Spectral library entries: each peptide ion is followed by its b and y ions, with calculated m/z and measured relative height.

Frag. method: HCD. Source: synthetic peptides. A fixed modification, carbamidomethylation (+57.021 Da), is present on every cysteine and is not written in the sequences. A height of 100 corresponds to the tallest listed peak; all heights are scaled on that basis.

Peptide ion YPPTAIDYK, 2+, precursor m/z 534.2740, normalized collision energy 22
peak_mz: 147.113, h: 1, label: y1;
peak_mz: 261.123, h: 37, label: b2;
peak_mz: 310.176, h: 19, label: y2;
peak_mz: 358.176, h: 1, label: b3;
peak_mz: 404.216, h: 12, label: y7²⁺;
peak_mz: 425.203, h: 1, label: y3;
peak_mz: 452.742, h: 61, label: y8²⁺;
peak_mz: 459.224, h: 1, label: b4;
peak_mz: 530.261, h: 1, label: b5;
peak_mz: 538.287, h: 1, label: y4;
peak_mz: 609.324, h: 1, label: y5;
peak_mz: 643.345, h: 1, label: b6;
peak_mz: 710.372, h: 2, label: y6;
peak_mz: 758.372, h: 12, label: b7;
peak_mz: 807.425, h: 100, label: y7;
peak_mz: 904.477, h: 4, label: y8;
peak_mz: 921.435, h: 1, label: b8

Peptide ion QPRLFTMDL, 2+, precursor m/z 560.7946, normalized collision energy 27
peak_mz: 132.102, h: 83, label: y1;
peak_mz: 247.129, h: 100, label: y2;
peak_mz: 378.169, h: 11, label: y3;
peak_mz: 495.247, h: 45, label: b8²⁺;
peak_mz: 626.285, h: 58, label: y5;
peak_mz: 743.420, h: 28, label: b6;
peak_mz: 874.460, h: 54, label: b7;
peak_mz: 989.487, h: 56, label: b8

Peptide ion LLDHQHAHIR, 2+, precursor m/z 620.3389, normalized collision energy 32
peak_mz: 175.119, h: 34, label: y1;
peak_mz: 227.175, h: 4, label: b2;
peak_mz: 288.203, h: 13, label: y2;
peak_mz: 342.202, h: 5, label: b3;
peak_mz: 381.212, h: 4, label: y6²⁺;
peak_mz: 425.262, h: 25, label: y3;
peak_mz: 449.741, h: 100, label: y7²⁺;
peak_mz: 476.741, h: 3, label: b8²⁺;
peak_mz: 479.261, h: 15, label: b4;
peak_mz: 496.299, h: 53, label: y4;
peak_mz: 507.255, h: 67, label: y8²⁺;
peak_mz: 563.797, h: 34, label: y9²⁺;
peak_mz: 607.320, h: 24, label: b5;
peak_mz: 633.358, h: 80, label: y5;
peak_mz: 744.379, h: 15, label: b6;
peak_mz: 761.417, h: 51, label: y6;
peak_mz: 815.416, h: 10, label: b7;
peak_mz: 898.475, h: 17, label: y7;
peak_mz: 952.475, h: 11, label: b8;
peak_mz: 1013.502, h: 25, label: y8;
peak_mz: 1065.559, h: 8, label: b9